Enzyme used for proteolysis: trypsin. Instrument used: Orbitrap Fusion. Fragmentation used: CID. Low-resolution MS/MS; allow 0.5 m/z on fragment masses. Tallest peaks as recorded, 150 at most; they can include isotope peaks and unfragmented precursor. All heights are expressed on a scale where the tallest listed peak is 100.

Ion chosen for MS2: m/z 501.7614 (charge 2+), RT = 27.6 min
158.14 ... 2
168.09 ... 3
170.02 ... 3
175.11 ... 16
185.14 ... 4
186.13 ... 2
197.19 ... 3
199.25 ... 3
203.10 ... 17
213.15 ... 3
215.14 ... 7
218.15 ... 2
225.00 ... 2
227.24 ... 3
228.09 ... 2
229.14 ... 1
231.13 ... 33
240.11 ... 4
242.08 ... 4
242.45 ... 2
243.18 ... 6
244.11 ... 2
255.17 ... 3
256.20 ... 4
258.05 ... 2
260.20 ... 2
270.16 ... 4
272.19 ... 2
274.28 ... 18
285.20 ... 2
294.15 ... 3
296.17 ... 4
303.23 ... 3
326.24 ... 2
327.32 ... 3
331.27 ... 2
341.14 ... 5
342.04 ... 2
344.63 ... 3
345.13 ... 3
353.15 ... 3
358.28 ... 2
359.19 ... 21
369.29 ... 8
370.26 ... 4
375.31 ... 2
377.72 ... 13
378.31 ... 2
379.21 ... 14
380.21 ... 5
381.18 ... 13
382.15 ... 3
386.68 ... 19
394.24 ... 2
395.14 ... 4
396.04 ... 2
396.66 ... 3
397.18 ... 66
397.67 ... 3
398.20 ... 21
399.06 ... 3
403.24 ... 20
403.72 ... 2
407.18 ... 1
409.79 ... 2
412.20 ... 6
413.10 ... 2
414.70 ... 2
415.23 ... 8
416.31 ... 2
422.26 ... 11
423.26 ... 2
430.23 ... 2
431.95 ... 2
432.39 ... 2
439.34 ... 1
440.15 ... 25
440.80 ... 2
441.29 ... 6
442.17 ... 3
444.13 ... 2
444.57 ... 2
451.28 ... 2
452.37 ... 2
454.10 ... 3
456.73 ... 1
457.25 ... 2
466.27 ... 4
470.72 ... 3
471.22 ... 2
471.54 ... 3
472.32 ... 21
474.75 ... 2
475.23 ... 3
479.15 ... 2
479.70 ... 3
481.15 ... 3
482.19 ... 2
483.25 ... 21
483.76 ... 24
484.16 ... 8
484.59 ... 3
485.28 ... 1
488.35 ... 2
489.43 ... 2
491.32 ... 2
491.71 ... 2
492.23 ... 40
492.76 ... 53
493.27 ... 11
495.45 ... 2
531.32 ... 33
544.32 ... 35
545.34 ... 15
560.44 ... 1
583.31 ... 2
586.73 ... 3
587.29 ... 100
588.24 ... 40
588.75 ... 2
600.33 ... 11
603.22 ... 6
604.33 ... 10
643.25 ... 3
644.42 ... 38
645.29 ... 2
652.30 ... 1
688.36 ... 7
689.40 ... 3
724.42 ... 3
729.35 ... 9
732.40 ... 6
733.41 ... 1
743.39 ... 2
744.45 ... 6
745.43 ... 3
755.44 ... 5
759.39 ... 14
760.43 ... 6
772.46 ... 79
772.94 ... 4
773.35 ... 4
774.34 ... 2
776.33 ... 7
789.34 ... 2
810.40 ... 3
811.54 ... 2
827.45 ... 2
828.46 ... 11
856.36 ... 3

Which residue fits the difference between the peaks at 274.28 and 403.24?
The distance between the peaks is 128.96, which fits the residue mass of glutamate (E), 129.04.

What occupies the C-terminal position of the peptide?
Arginine, i.e. R.

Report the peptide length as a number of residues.
Its length is 8 residues.

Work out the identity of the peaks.
mz,ion
772.46,y(6)
492.76,precursor-H2O++
644.42,y(5)
231.13,b(2)
531.32,y(4)
472.32,b(4)
359.19,b(3)
403.24,y(3)
386.68,y(6)++
274.28,y(2)
203.10,a(2)
175.11,y(1)
377.72,y(6)-H2O++
828.46,b(7)
600.33,b(5)
729.35,b(6)
755.44,y(6)-NH3
341.14,b(3)-H2O
256.20,y(2)-H2O
810.40,b(7)-H2O
213.15,b(2)-H2O
645.29,y(5) M+1
811.54,b(7)-H2O M+1

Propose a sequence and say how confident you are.
TEQLQEVR, probability 99%